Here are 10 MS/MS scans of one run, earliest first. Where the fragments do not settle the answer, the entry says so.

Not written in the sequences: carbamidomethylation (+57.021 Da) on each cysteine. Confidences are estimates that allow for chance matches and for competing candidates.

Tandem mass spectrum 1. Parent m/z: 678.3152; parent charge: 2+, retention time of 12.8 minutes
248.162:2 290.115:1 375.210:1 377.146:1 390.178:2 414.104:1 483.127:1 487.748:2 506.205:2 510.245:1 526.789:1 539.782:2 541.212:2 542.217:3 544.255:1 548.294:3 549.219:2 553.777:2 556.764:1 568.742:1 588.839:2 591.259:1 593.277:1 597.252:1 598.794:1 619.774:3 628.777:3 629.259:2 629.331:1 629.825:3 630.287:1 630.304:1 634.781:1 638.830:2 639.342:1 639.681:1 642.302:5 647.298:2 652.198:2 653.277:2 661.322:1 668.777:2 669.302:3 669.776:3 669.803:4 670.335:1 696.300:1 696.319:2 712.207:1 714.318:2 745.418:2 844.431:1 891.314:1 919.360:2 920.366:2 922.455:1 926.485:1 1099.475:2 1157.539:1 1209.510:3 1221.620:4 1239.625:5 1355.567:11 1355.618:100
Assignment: KQY[+79.9663]TIPCHTK
Est. probability: 90%
Elemental formula: C56H91N16O19PS; Precursor mass error: +4.0 ppm; Source protein: Chromodomain-helicase-DNA-binding protein 1 (CHD1, O14646); Precursor neutral mass: 1354.616 Da
Peak assignments: 248.162 [y2], 629.331 [precursor-H3PO4 2+], 642.302 [y5], 669.302 [precursor-H2O 2+], 669.803 [precursor-NH3 2+], 696.319 [b5-H2O], 714.318 [b5], 1099.475 [y8], 1209.510 [b9], 1355.618 [precursor]

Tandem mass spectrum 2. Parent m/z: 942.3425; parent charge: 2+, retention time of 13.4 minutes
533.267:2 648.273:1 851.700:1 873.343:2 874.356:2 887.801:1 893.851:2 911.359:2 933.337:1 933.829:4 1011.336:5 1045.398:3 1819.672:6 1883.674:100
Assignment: MGGGGAM[+15.9949]NM[+15.9949]GDPY[+79.9663]GSGGQK
Est. probability: 20%
Alternatives: M[+15.9949]GGGGAM[+15.9949]NMGDPY[+79.9663]GSGGQK [20%]; M[+15.9949]GGGGAMNM[+15.9949]GDPY[+79.9663]GSGGQK [15%]
These differ only in where the modification sits.
Precursor neutral mass: 1882.670 Da
Peak assignments under the best match: 533.267 [y6], 873.343 [y8], 933.337 [precursor-H2O 2+], 933.829 [precursor-NH3 2+], 1011.336 [b11], 1045.398 [y10], 1883.674 [precursor]

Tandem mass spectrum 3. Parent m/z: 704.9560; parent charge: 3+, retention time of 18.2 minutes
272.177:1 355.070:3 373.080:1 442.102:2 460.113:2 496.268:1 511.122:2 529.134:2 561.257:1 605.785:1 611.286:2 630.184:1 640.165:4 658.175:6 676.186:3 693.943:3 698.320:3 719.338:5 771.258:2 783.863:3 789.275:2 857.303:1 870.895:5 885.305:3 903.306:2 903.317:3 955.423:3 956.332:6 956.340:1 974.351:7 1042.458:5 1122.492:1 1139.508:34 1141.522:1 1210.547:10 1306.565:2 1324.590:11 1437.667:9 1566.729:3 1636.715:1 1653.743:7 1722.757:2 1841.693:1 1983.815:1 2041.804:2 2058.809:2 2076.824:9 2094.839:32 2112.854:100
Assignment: EY[+79.9663]SSELNAPSQESDSHPR
Est. probability: 99%
Elemental formula: C83H126N25O38P; Precursor mass error: +1.3 ppm; Source protein: RNA-binding protein 25 (RBM25, P49756); Precursor neutral mass: 2111.846 Da
Peak assignments: 272.177 [y2], 355.070 [b2-H2O], 373.080 [b2], 442.102 [b3-H2O], 460.113 [b3], 496.268 [y4], 529.134 [b4-H2O], 561.257 [y10-H2O 2+], 605.785 [y11 2+], 611.286 [y5], 658.175 [b5-H2O], 676.186 [b5], 698.320 [y6], 719.338 [y13 2+], 771.258 [b6-H2O], 783.863 [y14 2+], 789.275 [b6], 870.895 [y16 2+], 885.305 [b7-H2O], 903.317 [b7], 955.423 [y8], 956.340 [b8-H2O], 974.351 [b8], 1042.458 [y9], 1122.492 [y10-NH3], 1139.508 [y10], 1210.547 [y11], 1306.565 [y12-H2O], 1324.590 [y12], 1437.667 [y13], 1566.729 [y14], 1636.715 [y15-NH3], 1653.743 [y15], 1722.757 [y16-H2O], 1841.693 [b16], 1983.815 [y17], 2112.854 [precursor]

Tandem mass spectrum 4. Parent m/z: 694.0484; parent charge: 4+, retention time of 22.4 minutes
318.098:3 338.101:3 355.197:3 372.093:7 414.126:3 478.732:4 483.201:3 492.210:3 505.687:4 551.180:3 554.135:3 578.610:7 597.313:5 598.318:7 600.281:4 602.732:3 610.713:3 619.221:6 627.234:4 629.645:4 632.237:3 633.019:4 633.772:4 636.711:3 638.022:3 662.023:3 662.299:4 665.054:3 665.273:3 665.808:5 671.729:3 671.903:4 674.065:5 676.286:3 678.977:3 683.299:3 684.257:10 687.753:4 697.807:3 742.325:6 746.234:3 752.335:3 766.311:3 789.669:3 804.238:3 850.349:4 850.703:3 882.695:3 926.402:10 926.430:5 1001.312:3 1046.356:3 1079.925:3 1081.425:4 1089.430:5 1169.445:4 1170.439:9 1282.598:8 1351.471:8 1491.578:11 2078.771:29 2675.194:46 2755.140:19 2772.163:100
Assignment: KPECGSWDVS[+79.9663]HQPETADTAHGVER
Est. probability: 35%
Alternatives: KPECGS[+79.9663]WDVSHQPETADTAHGVER [20%]
These differ only in where the modification sits.
Precursor neutral mass: 2772.164 Da
Peak assignments under the best match: 355.197 [b3], 597.313 [y5], 662.023 [y23 4+], 850.349 [b14-H2O 2+], 1079.925 [b19-H2O 2+], 1282.598 [y12], 1491.578 [b12]

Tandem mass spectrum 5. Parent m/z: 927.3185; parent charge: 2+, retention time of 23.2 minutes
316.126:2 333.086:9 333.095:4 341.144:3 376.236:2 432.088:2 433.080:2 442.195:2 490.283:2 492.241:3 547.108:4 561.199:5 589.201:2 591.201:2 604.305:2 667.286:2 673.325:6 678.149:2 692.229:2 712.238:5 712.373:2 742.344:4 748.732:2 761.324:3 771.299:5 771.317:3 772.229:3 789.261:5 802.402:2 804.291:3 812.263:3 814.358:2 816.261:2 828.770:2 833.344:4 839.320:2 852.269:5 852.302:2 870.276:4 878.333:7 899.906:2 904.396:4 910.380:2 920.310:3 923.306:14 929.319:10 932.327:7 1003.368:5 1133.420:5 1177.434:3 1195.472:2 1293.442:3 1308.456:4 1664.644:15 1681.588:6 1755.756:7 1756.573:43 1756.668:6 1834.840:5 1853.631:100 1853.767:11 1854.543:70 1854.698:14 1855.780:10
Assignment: GDCVECMACS[+79.9663]DNTVR
Est. probability: 95%
Elemental formula: C65H109N22O31PS4; Precursor mass error: -1.4 ppm; Source protein: Mannose-6-phosphate isomerase (MPI, P34949); Precursor neutral mass: 1852.622 Da
Peak assignments: 333.086 [b3], 561.199 [b5], 604.305 [y5], 673.325 [y6-H3PO4], 771.299 [y6], 852.269 [b7], 878.333 [precursor-H3PO4 2+], 904.396 [y8-H3PO4], 923.306 [b8], 1133.420 [y9], 1195.472 [y10-H3PO4], 1293.442 [y10], 1681.588 [y13], 1853.631 [precursor]

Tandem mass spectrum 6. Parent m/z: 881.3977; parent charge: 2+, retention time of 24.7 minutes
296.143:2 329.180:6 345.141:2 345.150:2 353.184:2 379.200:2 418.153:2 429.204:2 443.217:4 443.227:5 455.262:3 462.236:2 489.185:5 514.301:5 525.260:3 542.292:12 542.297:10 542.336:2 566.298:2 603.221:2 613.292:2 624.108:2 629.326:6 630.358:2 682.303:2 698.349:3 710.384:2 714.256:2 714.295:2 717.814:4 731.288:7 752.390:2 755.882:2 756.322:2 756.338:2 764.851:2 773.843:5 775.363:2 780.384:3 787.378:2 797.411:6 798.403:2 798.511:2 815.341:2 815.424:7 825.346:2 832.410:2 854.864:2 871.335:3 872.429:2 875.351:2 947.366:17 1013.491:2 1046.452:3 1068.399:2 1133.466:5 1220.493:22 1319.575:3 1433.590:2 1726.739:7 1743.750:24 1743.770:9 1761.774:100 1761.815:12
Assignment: SQLNVSSVSEQNAY[+79.9663]R
Est. probability: 99%
Elemental formula: C69H113N22O30P; Precursor mass error: +4.4 ppm; Source protein: Nucleic acid dioxygenase ALKBH1 (ALKBH1, Q13686); Precursor neutral mass: 1760.781 Da
Peak assignments: 329.180 [b3], 345.141 [int SEQ], 418.153 [y2], 443.227 [b4], 455.262 [int QLNV], 489.185 [y3], 514.301 [a5], 525.260 [b5-NH3], 542.292 [b5], 603.221 [y4], 629.326 [b6], 698.349 [b7-H2O], 714.256 [y5-NH3], 731.288 [y5], 764.851 [y13-H2O 2+], 773.843 [y13 2+], 797.411 [b8-H2O], 798.403 [b8-NH3], 815.424 [b8], 832.410 [precursor-H3PO4 2+], 947.366 [y7], 1013.491 [b10-H2O], 1133.466 [y9], 1220.493 [y10], 1319.575 [y11], 1433.590 [y12], 1761.774 [precursor]

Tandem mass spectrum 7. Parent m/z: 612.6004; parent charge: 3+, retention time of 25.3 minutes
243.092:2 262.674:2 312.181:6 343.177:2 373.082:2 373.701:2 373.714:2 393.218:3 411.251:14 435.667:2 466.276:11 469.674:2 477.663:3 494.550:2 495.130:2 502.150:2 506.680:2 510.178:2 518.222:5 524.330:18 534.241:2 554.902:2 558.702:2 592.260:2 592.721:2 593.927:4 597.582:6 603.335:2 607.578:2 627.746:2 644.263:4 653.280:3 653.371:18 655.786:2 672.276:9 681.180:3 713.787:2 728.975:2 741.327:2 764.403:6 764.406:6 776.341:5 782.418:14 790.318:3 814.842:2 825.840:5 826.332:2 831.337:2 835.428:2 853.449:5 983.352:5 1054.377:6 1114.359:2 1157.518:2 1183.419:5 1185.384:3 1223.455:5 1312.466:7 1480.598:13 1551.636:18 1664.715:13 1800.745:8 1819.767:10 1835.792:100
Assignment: GNLAHCY[+79.9663]SAEELVHR
Est. probability: 99%
Elemental formula: C74H115N24O27PS; Precursor mass error: -1.5 ppm; Source protein: Homeobox protein Hox-A11 (HOXA11, P31270); Precursor neutral mass: 1834.779 Da
Peak assignments: 312.181 [y2], 411.251 [y3], 524.330 [y4], 592.260 [y9 2+], 653.280 [b6], 653.371 [y5], 672.276 [y10 2+], 764.406 [y6-H2O], 782.418 [y6], 831.337 [b14 2+], 835.428 [y7-H2O], 853.449 [y7], 983.352 [b8], 1054.377 [b9], 1183.419 [b10], 1312.466 [b11], 1480.598 [y11], 1551.636 [y12], 1664.715 [y13], 1835.792 [precursor]

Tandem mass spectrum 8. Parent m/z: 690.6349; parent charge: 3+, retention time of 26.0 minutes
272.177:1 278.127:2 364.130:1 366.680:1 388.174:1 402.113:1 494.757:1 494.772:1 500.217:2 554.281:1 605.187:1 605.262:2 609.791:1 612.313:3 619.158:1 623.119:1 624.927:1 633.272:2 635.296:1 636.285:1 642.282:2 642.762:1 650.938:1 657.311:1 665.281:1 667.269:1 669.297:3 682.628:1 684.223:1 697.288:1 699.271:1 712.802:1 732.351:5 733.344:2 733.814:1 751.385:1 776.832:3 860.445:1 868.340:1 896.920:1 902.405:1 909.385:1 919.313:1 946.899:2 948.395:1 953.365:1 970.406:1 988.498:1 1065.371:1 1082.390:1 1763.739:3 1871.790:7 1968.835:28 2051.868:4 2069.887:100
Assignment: TPGDFSY[+79.9663]AYQKPEETTR
Est. probability: 90%
Alternatives: TPGDFSYAY[+79.9663]QKPEETTR [10%]
These differ only in where the modification sits.
Elemental formula: C88H129N22O34P; Precursor mass error: +2.4 ppm; Source protein: Microtubule-associated protein 1B (MAP1B, P46821); Precursor neutral mass: 2068.883 Da
Peak assignments under the best match: 366.680 [y6 2+], 494.757 [y8 2+], 500.217 [b5-H2O], 605.262 [b6], 635.296 [y5], 732.351 [y6], 776.832 [y12 2+], 860.445 [y7], 919.313 [b8], 948.395 [b16 2+], 988.498 [y8], 1082.390 [b9], 1871.790 [y15], 1968.835 [y16], 2069.887 [precursor]

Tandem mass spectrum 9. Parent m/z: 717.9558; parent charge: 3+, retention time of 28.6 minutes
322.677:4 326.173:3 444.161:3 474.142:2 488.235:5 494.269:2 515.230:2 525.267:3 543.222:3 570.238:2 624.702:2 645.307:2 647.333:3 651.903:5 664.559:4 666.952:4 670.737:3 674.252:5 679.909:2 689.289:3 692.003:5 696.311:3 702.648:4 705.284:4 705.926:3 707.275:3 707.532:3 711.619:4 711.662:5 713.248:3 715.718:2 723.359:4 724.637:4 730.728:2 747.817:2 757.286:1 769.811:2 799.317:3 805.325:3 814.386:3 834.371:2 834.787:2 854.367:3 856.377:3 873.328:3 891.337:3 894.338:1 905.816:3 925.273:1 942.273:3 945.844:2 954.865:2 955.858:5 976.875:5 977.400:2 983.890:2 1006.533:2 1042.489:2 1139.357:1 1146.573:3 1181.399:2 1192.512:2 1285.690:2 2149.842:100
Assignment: SLY[+79.9663]VAEY[+79.9663]HSEPVEDEKP
Est. probability: 70%
Alternatives: SLY[+79.9663]VAEYHS[+79.9663]EPVEDEKP [10%]; S[+79.9663]LYVAEY[+79.9663]HSEPVEDEKP [5%]
These differ only in where the modification sits.
Source protein: Probable ATP-dependent RNA helicase DDX6 (DDX6, P26196); Precursor neutral mass: 2150.846 Da
Peak assignments under the best match: 488.235 [y4], 515.230 [a4], 543.222 [b4], 570.238 [y14 3+], 705.284 [y11 2+], 769.811 [y12 2+], 805.325 [y13 2+], 945.844 [b15-H2O 2+], 954.865 [b15 2+]

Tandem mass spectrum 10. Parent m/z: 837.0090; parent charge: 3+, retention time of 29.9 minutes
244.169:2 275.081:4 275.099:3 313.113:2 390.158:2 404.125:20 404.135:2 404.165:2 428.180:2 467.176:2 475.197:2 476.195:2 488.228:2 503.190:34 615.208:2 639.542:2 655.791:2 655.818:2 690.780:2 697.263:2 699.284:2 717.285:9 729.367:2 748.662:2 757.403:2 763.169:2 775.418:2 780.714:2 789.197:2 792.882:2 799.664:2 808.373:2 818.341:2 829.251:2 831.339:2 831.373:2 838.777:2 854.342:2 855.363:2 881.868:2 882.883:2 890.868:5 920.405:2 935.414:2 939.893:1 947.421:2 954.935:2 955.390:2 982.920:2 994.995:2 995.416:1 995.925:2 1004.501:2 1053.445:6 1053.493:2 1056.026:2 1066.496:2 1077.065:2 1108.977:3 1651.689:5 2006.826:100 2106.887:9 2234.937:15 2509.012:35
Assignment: NCEVPEEPEDEDLVHPTY[+79.9663]EK
Est. probability: 99%
Elemental formula: C103H154N25O44PS; Precursor mass error: +0.5 ppm; Source protein: MORC family CW-type zinc finger protein 3 (MORC3, Q14149); Precursor neutral mass: 2508.005 Da
Peak assignments: 275.081 [b2], 404.125 [b3], 475.197 [a4], 503.190 [b4], 655.791 [y10 2+], 697.263 [int PEEPED], 699.284 [int PEDEDL], 717.285 [y5], 831.339 [precursor-NH3 3+], 854.342 [y6], 881.868 [y14-H2O 2+], 890.868 [y14 2+], 955.390 [b8], 995.925 [b17 2+], 1053.445 [y17 2+], 1066.496 [y8], 1108.977 [y18-H2O 2+], 1651.689 [y13], 2006.826 [y16], 2234.937 [y18], 2509.012 [precursor]

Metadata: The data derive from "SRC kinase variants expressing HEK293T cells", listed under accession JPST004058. Sample organism: Homo sapiens. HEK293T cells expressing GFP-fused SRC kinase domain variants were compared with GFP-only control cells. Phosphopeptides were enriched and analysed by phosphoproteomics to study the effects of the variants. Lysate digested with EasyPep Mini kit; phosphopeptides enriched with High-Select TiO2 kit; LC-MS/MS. Sample details: strain: HEK293T; material: cell lysate; extract: TiO2 phosphopeptide enrichment. Peptides were produced with trypsin as the protease.